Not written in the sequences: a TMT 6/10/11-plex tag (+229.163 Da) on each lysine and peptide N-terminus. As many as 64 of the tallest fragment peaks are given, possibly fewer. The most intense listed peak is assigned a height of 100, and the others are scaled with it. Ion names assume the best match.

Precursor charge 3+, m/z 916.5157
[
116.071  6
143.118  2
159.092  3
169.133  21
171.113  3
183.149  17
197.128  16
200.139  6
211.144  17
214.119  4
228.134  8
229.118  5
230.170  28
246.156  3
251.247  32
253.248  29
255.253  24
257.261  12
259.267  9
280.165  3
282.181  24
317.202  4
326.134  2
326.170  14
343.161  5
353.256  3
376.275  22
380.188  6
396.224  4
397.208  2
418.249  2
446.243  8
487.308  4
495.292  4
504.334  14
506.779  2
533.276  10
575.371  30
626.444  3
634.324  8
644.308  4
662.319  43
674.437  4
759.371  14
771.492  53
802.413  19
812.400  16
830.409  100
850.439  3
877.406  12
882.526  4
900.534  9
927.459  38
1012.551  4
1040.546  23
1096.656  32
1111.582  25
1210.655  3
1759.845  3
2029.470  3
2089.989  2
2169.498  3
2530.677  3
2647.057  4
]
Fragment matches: 376.275: y1; 504.334: y2; 575.371: y3; 674.437: y4; 771.492: y5; 900.534: y6; 1096.656: y8; 317.202: b1; 446.243: b2; 533.276: b3; 662.319: b4; 759.371: b5; 830.409: b6; 927.459: b7; 1040.546: b8; 1111.582: b9; 1210.655: b10; 487.308: y2-17; 882.526: y6-18; 644.308: b4-18; 812.400: b6-18; 418.249: a2; 634.324: a4; 802.413: a6; 1012.551: a8; 143.118: int AV-28; 169.133: int VP-28; 171.113: int AV; 183.149: int PL-28; 197.128: int VP; 200.139: int NI-28; 211.144: int PL; 214.119: int VN; 228.134: int NI; 229.118: int ID; 282.181: int APL; 326.170: int PVE; 343.161: int NID; 396.224: int PVAQ; 397.208: int EPVA; 495.292: int PLAVN; 230.170: whole tag
Candidates, best first:
1) SESEPAPLAVNIDVPVEPVAQK [0.99]
Modifications: only the fixed ones
Calculated monoisotopic mass: 2746.5159 Da
Precursor mass error: +3.4 ppm
Matched intensity: 80%
Backbone bonds with an ion: 17 of 21
Neutral mass: 2746.525 Da
Order taken from the database: N11-V14, P15-V16

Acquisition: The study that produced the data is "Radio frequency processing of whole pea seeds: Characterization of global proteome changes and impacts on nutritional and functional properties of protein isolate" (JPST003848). The origin of the sample is Lathyrus oleraceus subsp. oleraceus. Sample details: material: seed protein isolate. Enzyme: trypsin. Spectrometer: Q Exactive.